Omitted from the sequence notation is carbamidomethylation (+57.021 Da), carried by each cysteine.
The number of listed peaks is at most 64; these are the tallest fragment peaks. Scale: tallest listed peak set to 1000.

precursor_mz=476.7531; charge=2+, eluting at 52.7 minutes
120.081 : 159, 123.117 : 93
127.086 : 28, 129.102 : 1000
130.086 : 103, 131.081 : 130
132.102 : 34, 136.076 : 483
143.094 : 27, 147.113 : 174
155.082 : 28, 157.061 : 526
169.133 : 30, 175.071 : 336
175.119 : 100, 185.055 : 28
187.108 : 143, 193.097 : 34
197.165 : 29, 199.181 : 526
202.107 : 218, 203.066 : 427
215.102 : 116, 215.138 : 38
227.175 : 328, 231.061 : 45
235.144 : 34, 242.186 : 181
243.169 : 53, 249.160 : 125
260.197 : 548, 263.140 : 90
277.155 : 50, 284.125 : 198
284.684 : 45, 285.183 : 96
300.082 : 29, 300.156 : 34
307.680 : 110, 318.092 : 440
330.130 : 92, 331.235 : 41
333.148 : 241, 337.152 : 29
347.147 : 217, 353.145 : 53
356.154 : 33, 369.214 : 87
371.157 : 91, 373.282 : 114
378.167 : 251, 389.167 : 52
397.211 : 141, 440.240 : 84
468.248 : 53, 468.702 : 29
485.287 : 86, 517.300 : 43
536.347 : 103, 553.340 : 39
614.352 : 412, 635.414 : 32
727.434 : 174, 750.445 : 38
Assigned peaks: 132.102 [y1], 136.076 [immonium Y], 175.071 [a2], 185.055 [b2-H2O], 203.066 [b2], 242.186 [y2-H2O], 243.169 [y2-NH3], 260.197 [y2], 300.082 [b3-H2O], 318.092 [b3], 330.130 [internal DDV], 373.282 [y3], 378.167 [internal DVY], 536.347 [y4], 635.414 [y5], 750.445 [y6]
Top hit: SDDVYLKL, 99%
Elemental formula: C43H69N9O15 | Precursor error: +0.4 ppm | Bond coverage: 6 of 7 | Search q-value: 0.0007 | Measured neutral mass: 951.492 Da | Peptide ends: one end was not made by the enzyme | Order not shown by the fragments: S1-D2

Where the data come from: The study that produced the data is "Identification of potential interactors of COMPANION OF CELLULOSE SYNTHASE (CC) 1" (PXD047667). The origin of the sample is Arabidopsis thaliana. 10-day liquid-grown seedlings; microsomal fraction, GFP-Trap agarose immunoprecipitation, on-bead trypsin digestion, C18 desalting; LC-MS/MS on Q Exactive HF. Recorded for this sample: material: seedlings; time: 10 days growth; medium: liquid half-strength Murashige and Skoog with 1% sucrose; extract: microsomal fraction, anti-GFP immunoprecipitation. Peptides were generated by digestion with trypsin. Acquired on Q Exactive HF with HCD.